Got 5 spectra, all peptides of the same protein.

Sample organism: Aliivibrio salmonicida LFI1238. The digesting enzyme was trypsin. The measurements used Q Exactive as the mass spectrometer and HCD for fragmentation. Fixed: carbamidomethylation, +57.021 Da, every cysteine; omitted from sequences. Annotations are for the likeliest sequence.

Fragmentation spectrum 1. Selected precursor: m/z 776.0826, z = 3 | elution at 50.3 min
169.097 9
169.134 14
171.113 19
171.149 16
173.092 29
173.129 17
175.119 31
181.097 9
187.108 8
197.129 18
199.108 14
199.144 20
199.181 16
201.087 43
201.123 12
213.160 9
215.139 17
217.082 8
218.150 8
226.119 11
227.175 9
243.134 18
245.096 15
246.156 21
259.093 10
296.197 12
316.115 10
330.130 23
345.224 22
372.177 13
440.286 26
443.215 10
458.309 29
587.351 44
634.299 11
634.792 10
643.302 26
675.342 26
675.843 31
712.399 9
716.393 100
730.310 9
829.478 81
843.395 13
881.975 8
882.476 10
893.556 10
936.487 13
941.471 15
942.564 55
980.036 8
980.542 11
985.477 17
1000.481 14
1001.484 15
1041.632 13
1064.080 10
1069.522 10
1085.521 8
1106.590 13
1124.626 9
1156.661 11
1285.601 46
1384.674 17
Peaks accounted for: 175.119: y1, 246.156: y2, 345.224: y3, 458.309: y4, 587.351: y5, 716.393: y6, 829.478: y7, 942.564: y8, 1041.632: y9, 1156.661: y10, 201.087: b2, 330.130: b3, 443.215: b4, 712.399: b6, 941.471: b8, 1069.522: b9, 1285.601: b11, 643.302: b11++, 1384.674: b12, 634.299: b11-H2O++, 634.792: b11-NH3++, 173.092: a2, 171.113: VA internal, 199.181: LL-CO internal, 213.160: VL internal, 215.139: EL-CO internal, 217.082: TD internal, 227.175: LL internal, 243.134: EL internal, 259.093: EE internal, 372.177: EEL internal
Best match: AEELLRNDQTDVLLEEIVAR
Estimated confidence: very high, 99%

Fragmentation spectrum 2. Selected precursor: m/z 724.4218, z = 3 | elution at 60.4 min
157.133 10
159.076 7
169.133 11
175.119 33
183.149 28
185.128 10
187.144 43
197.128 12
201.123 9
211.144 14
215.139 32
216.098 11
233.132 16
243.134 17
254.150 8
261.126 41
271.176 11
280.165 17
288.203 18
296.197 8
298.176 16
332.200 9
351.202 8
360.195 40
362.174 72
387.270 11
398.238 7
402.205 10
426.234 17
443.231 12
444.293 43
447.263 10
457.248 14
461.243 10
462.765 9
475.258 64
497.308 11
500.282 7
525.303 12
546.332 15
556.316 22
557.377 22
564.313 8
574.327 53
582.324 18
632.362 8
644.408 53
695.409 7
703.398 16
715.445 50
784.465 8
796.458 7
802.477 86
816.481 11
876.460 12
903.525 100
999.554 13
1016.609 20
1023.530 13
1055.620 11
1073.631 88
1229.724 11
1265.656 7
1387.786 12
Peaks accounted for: 175.119: y1, 288.203: y2, 387.270: y3, 444.293: y4, 557.377: y5, 644.408: y6, 715.445: y7, 802.477: y8, 903.525: y9, 1016.609: y10, 1073.631: y11, 1229.724: y13, 1387.786: y15, 215.139: b2, 362.174: b3, 475.258: b4, 574.327: b5, 784.465: b7, 999.554: b10, 271.176: y2-NH3, 1055.620: y11-H2O, 197.128: b2-H2O, 298.176: b3-CH4SO, 457.248: b4-H2O, 556.316: b5-H2O, 187.144: a2, 447.263: a4, 546.332: a5, 159.076: SA internal, 183.149: PI-CO internal, 201.123: IS internal, 211.144: PI internal, 216.098: SAG internal, 233.132: IM[Oxidation]-CO internal, 261.126: IM[Oxidation] internal, 360.195: M[Oxidation]LV internal, 426.234: PISAG internal, 525.303: PISAGV internal
Best match: TIM[Oxidation]LVPISAGVGLTSASLGVLR
Estimated confidence: very high, 99%

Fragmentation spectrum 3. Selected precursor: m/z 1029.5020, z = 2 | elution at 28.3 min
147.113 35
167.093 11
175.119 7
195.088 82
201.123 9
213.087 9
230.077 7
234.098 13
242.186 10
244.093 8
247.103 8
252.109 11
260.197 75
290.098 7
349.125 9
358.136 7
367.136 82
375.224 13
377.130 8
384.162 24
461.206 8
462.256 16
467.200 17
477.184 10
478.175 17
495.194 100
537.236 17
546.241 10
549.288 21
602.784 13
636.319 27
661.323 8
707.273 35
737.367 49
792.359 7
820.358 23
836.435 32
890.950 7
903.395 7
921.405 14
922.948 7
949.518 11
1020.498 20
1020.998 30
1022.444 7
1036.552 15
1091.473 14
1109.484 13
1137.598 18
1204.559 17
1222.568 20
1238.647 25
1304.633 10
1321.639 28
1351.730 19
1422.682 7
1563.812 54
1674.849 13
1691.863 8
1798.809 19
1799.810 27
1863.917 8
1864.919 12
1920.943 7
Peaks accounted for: 147.113: y1, 260.197: y2, 375.224: y3, 462.256: y4, 549.288: y5, 636.319: y6, 737.367: y7, 836.435: y8, 949.518: y9, 1036.552: y10, 1137.598: y11, 1238.647: y12, 1351.730: y13, 1563.812: y15, 1691.863: y16, 1863.917: y18, 1920.943: y19, 195.088: b2, 252.109: b3, 367.136: b4, 495.194: b5, 707.273: b7, 820.358: b8, 921.405: b9, 1022.444: b10, 1109.484: b11, 1222.568: b12, 1321.639: b13, 661.323: b13++, 1422.682: b14, 1798.809: b18, 242.186: y2-H2O, 1674.849: y16-NH3, 234.098: b3-H2O, 349.125: b4-H2O, 477.184: b5-H2O, 903.395: b9-H2O, 1091.473: b11-H2O, 546.241: b11-H2O++, 1204.559: b12-H2O, 602.784: b12-H2O++, 167.093: a2, 467.200: a5, 792.359: a8, 1020.498: p-H2O++, 1020.998: p-NH3++, 201.123: SI internal, 213.087: PD internal, 230.077: GGD internal, 244.093: DQ internal, 290.098: SSD internal, 358.136: GGDQ internal, 377.130: SSSD internal, 1799.810: b18 isotope, 1864.919: y18 isotope
Best match: HGGDQPDLTTSIVTSSSDIK
Estimated confidence: very high, 99%

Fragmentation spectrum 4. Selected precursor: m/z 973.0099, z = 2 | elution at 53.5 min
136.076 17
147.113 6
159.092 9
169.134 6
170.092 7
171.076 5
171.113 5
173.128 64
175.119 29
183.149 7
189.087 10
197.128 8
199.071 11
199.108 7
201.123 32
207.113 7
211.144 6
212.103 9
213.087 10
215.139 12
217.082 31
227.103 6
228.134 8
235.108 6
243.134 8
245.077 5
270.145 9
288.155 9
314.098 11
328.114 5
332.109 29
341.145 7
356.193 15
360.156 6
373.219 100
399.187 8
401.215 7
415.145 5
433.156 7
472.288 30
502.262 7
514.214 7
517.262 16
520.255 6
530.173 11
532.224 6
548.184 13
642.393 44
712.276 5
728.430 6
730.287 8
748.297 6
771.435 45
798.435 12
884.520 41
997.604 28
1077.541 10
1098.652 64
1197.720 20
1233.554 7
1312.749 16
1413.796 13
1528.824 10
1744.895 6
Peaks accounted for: 175.119: y1, 373.219: y3, 472.288: y4, 642.393: y6, 771.435: y7, 884.520: y8, 997.604: y9, 1098.652: y10, 1197.720: y11, 1312.749: y12, 1413.796: y13, 1528.824: y14, 1744.895: y16, 201.123: b2, 288.155: b3, 532.224: b5, 748.297: b7, 356.193: y3-NH3, 270.145: b3-H2O, 399.187: b4-H2O, 514.214: b5-H2O, 730.287: b7-H2O, 173.128: a2, 169.134: VP-CO internal, 171.113: GL internal, 189.087: SE-CO internal, 197.128: VP internal, 199.071: SE-H2O internal, 199.108: PT internal, 215.139: TL internal, 217.082: SE internal, 243.134: IE internal, 245.077: ED internal, 314.098: SED-H2O internal, 332.109: SED internal, 433.156: SEDT internal
Best match: SISEDTDVTLIEGLVPTR
Estimated confidence: very high, 99%

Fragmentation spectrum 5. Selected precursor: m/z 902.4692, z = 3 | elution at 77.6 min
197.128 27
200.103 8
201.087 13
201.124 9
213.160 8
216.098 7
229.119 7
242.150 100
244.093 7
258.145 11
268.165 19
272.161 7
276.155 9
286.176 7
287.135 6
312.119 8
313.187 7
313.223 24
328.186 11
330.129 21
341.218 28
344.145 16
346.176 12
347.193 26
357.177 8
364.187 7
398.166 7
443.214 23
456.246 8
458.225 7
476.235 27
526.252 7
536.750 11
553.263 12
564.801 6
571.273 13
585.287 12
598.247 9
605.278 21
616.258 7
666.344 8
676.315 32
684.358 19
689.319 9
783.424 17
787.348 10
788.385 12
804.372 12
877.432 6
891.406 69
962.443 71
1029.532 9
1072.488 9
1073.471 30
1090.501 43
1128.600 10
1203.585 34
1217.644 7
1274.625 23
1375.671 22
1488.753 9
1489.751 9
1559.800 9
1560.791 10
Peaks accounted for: 276.155: y2, 347.193: y3, 476.235: y4, 605.278: y5, 676.315: y6, 804.372: y7, 891.406: y8, 962.443: y9, 1090.501: y10, 1203.585: y11, 1274.625: y12, 1375.671: y13, 1488.753: y14, 1559.800: y15, 242.150: b3, 341.218: b4, 456.246: b5, 571.273: b6, 684.358: b7, 783.424: b8, 1217.644: b12, 258.145: y2-H2O, 458.225: y4-H2O, 787.348: y7-NH3, 1072.488: y10-H2O, 1073.471: y10-NH3, 536.750: y10-H2O++, 553.263: b6-H2O, 666.344: b7-H2O, 1029.532: b10-H2O, 1128.600: b11-H2O, 313.223: a4, 200.103: QA internal, 201.087: AE internal, 201.124: TV internal, 213.160: LV internal, 216.098: SQ internal, 229.119: DI internal, 268.165: ALT-H2O internal, 272.161: TVA internal, 286.176: ALT internal, 287.135: QAS internal, 313.187: AIQ internal, 328.186: LVD internal, 330.129: VDD internal, 344.145: DDI internal, 346.176: VYT-H2O internal, 364.187: VYT internal, 443.214: LVDD internal, 1489.751: y14 isotope, 1560.791: y15 isotope
Best match: GALVDDIVYTVALTAIQASQAEEAEK
Estimated confidence: very high, 99%

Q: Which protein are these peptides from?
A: Phosphate acetyltransferase (pta, B6EI60).

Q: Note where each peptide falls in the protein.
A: TIMLVPISAGVGLTSASLGVLR (4-25), HGGDQPDLTTSIVTSSSDIK (45-64), AEELLRNDQTDVLLEEIVAR (74-93), SISEDTDVTLIEGLVPTR (96-113), GALVDDIVYTVALTAIQASQAEEAEK (692-717).

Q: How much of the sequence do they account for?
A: Covered: 106 of 723 residues = 15%.